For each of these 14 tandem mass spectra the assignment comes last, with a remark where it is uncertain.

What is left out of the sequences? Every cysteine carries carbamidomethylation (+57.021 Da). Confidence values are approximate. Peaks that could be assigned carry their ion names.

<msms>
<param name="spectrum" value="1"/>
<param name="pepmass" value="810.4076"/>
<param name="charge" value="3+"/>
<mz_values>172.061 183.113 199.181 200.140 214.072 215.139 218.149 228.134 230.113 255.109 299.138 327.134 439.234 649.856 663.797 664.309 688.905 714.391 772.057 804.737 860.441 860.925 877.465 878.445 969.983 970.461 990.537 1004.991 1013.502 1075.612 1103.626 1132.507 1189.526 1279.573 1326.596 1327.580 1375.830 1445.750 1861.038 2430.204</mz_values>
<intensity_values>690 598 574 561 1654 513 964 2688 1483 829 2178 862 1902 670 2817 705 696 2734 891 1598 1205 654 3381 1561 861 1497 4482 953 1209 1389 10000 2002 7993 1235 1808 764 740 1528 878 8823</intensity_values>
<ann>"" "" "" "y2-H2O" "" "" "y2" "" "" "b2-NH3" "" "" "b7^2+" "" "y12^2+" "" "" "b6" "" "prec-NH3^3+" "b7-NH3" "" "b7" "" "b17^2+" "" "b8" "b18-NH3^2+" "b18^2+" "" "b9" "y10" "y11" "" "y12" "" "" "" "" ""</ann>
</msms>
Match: DRFPVVYLLHGYSGNYGSWAK 0.90

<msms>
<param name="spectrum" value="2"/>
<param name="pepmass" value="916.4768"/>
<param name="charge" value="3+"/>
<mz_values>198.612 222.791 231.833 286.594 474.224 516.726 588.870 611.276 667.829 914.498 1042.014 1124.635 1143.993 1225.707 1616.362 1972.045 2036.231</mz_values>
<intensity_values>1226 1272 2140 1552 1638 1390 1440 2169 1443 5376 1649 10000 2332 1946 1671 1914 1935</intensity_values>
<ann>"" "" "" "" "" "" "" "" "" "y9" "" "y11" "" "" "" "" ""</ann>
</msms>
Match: FNPTSM(+15.99)TITETIAVTPLPLSNDAAVK 0.60 / something else 0.40

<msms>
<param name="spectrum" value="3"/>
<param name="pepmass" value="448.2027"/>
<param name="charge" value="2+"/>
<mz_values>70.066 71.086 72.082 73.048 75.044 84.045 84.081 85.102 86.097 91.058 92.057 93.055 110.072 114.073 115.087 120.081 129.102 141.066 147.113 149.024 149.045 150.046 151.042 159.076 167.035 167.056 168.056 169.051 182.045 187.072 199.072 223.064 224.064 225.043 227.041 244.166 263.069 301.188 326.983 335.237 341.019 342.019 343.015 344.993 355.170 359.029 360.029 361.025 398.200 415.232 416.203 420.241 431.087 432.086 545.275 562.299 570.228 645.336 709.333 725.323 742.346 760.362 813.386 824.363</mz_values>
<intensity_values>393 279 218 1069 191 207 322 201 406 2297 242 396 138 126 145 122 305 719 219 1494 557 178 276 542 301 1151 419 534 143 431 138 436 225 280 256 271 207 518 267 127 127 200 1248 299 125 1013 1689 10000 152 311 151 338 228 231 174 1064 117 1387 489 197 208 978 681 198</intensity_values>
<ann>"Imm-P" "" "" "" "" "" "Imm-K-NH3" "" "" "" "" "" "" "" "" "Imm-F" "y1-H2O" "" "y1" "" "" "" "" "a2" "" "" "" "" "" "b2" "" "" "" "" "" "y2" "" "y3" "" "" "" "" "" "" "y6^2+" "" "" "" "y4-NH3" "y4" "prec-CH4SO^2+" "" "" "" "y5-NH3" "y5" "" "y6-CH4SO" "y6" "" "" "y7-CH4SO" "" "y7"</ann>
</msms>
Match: ADM(+15.99)FNGPK 0.90

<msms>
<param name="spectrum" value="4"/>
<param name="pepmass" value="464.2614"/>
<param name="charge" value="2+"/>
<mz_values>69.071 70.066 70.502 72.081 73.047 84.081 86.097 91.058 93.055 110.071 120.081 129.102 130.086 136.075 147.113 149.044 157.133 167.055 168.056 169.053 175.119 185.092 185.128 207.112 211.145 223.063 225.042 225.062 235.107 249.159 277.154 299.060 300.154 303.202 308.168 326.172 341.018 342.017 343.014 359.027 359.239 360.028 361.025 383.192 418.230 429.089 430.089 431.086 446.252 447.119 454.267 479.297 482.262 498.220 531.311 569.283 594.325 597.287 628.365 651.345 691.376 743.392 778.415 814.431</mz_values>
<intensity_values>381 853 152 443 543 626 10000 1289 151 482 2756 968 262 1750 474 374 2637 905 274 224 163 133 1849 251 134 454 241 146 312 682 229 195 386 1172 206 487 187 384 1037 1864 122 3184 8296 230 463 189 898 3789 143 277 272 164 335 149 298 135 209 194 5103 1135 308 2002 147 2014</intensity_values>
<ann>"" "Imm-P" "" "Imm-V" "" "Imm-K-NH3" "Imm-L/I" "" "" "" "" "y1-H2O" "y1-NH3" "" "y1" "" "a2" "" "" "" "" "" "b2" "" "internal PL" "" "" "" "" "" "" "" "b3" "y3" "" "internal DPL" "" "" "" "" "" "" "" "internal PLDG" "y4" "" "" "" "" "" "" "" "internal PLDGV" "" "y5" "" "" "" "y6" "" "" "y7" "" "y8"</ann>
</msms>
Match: IADPLDGVK 0.99

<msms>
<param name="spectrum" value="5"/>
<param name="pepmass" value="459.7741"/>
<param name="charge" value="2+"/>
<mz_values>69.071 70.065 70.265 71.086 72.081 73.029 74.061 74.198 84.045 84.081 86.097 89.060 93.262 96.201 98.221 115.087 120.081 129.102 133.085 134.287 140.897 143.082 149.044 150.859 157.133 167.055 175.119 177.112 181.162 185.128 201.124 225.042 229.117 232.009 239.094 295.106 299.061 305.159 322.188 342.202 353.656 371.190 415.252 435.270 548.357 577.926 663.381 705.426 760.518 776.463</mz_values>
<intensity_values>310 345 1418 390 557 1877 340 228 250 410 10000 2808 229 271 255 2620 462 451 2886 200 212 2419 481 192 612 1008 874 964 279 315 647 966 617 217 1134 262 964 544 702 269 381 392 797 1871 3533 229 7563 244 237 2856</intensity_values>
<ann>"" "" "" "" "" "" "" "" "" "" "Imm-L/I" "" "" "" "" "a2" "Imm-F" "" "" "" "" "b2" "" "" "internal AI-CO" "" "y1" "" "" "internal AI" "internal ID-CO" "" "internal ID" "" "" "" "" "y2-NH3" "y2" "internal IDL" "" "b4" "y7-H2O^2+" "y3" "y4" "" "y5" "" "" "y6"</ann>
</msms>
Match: AAIDLIFR 0.50 / AAIDIIFR 0.50

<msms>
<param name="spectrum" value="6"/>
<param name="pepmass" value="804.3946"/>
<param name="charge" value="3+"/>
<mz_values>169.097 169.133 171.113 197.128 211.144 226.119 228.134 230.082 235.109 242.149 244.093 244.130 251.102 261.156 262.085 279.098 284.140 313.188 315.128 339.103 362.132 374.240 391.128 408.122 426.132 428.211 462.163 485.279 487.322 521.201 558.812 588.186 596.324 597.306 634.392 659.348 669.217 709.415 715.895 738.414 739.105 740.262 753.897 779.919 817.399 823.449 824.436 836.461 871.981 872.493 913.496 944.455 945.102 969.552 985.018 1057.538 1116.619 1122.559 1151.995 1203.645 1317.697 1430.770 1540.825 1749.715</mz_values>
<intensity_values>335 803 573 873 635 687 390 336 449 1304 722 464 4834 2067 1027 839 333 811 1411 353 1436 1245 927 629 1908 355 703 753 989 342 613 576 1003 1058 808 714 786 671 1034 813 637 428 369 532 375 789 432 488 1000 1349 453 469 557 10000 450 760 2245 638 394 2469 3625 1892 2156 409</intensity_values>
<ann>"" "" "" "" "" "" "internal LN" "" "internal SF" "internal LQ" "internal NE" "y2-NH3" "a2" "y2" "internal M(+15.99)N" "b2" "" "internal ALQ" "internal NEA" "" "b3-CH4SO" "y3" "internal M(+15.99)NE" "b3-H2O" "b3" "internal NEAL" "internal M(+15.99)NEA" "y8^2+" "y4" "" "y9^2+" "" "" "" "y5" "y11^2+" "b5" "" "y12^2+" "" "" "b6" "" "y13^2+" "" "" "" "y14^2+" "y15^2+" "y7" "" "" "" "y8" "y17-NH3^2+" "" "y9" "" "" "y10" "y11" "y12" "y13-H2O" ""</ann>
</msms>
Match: DYM(+15.99)NEALQLNSFPTHFILNK 0.99

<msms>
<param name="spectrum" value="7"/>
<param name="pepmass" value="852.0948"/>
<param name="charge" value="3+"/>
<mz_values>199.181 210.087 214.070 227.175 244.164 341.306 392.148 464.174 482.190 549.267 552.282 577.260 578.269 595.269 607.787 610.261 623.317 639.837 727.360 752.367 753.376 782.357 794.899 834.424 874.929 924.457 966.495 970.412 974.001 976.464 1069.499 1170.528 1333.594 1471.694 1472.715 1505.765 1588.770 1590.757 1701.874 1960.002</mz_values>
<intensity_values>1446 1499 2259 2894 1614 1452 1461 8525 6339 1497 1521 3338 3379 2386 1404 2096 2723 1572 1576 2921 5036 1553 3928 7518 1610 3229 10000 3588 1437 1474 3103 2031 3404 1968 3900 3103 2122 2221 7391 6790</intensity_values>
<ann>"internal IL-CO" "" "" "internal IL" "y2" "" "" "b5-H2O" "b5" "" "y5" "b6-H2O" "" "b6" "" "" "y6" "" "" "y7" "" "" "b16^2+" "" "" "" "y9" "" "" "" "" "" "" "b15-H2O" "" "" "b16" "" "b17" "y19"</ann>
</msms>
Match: (-17.03)-QDGPTILVGHSWGGTVITEAGNHPK 0.90

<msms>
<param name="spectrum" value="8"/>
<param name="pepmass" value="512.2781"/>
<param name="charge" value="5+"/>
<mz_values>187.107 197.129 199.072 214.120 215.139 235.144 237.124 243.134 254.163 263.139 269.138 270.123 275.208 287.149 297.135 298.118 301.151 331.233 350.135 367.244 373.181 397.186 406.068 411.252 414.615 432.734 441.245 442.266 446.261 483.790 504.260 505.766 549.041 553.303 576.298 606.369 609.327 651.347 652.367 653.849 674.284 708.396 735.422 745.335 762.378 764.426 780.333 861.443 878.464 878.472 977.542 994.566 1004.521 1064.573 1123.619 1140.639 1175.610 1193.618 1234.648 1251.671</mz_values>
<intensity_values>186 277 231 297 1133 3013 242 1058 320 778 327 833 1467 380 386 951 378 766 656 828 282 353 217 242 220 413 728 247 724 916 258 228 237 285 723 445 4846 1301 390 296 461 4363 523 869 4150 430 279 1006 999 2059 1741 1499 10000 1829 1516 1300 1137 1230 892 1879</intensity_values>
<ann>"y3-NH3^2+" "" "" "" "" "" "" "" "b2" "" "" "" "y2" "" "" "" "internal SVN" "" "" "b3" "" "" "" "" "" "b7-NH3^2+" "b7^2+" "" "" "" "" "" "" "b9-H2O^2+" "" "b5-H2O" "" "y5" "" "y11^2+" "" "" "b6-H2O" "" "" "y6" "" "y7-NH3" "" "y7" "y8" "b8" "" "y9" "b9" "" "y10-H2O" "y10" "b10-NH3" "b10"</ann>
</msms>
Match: RPIKEEQIEQLESVNLNFDKK 0.99

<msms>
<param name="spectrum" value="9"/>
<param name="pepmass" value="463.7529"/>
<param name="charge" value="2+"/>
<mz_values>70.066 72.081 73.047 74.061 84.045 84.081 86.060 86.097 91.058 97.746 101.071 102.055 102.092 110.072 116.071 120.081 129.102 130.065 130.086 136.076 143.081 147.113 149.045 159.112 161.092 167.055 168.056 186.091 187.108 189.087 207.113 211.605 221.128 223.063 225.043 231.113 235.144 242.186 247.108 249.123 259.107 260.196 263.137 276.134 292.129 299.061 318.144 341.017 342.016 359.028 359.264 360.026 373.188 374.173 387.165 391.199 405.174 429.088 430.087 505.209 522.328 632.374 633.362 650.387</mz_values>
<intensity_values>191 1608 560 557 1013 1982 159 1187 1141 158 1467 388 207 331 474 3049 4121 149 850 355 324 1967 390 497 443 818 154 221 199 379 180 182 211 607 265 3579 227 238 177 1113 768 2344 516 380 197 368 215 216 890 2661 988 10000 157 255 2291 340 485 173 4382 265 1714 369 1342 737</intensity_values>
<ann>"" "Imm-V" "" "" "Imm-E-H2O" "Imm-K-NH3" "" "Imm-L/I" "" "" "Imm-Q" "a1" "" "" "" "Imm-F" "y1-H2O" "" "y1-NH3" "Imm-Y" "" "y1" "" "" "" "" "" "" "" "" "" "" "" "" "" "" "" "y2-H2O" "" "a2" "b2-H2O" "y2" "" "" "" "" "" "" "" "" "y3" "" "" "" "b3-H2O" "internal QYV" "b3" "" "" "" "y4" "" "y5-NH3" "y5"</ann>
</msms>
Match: EFQYVLK 0.99

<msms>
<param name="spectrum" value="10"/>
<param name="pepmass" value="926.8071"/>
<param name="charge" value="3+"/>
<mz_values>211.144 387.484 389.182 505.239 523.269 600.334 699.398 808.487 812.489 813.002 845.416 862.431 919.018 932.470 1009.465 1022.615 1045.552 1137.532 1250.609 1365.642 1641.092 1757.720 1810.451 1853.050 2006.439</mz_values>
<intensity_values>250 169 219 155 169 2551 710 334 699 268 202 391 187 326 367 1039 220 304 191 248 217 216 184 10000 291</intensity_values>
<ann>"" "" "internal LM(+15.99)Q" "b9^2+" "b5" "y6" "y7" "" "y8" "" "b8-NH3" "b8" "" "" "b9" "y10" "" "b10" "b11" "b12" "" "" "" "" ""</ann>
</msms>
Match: TIHGNPELM(+15.99)QIDFDEPIIVPAGVEK 0.90

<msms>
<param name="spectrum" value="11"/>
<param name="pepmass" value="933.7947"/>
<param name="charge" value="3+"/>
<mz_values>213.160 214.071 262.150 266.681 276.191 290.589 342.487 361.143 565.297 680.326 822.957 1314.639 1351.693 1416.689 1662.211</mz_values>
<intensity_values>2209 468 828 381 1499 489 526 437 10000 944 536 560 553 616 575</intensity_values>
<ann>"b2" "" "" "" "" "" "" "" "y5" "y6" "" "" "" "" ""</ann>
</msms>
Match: IVEPASASGNTSGLTTGTFTNLDPGTYK 0.60 / something else 0.40

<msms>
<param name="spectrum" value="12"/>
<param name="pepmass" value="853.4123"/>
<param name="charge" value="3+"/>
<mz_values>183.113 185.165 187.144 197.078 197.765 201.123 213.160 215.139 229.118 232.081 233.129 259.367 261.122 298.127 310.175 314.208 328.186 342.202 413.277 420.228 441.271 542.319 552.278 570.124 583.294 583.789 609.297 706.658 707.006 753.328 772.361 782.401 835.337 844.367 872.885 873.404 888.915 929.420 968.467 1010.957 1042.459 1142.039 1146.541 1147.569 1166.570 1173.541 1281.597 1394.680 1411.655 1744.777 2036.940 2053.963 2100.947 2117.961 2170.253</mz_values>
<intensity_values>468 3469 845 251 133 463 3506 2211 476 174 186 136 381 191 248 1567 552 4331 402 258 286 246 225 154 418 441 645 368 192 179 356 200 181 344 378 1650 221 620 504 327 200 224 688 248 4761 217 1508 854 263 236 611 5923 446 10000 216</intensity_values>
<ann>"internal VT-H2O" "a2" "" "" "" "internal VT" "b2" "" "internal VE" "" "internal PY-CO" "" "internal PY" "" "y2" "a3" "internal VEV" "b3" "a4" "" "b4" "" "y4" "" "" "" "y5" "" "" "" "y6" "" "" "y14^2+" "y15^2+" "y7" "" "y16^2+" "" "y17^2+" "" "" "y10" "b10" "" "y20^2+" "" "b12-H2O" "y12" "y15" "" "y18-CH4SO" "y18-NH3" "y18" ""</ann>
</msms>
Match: LVEVPYLGM(+15.99)EHQSSVTYGNQYK 0.99

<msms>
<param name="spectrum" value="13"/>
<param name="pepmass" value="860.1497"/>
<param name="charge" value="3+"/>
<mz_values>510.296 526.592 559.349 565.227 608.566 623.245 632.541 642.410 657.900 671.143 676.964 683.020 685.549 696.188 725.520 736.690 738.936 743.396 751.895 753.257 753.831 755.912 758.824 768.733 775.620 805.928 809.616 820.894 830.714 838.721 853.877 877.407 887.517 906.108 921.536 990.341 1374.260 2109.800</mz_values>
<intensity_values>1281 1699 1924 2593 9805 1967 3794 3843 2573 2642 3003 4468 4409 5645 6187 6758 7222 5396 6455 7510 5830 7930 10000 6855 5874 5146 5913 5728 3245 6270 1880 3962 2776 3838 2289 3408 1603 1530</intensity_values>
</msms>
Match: unassigned

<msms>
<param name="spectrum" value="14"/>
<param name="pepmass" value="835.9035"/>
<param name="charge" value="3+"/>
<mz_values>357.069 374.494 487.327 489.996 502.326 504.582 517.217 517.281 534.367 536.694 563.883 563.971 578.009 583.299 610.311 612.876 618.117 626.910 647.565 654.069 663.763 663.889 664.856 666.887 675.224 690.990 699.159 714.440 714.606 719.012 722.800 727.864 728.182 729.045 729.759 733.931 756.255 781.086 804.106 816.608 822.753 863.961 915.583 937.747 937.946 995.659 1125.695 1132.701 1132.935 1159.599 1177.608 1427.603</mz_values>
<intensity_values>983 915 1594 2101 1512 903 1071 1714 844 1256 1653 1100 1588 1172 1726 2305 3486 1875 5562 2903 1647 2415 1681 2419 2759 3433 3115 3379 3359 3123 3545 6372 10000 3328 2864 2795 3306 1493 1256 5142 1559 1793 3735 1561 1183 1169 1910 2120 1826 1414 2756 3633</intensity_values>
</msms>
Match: unidentified

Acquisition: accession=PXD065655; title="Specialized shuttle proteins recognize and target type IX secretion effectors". The sample material stems from Flavobacterium johnsoniae. Cells cross-linked with DSSO, lysed in DDM, anti-GFP agarose pull-down, short SDS-PAGE stacking, in-gel trypsin digest; nanoLC C18 50 cm, Q Exactive Plus, data-dependent top-10 HCD, label-free quantification. The proteins had been digested by trypsin. Which instrument? Q Exactive Plus. Fragments with a clear isotope pattern were recalculated as singly charged ions.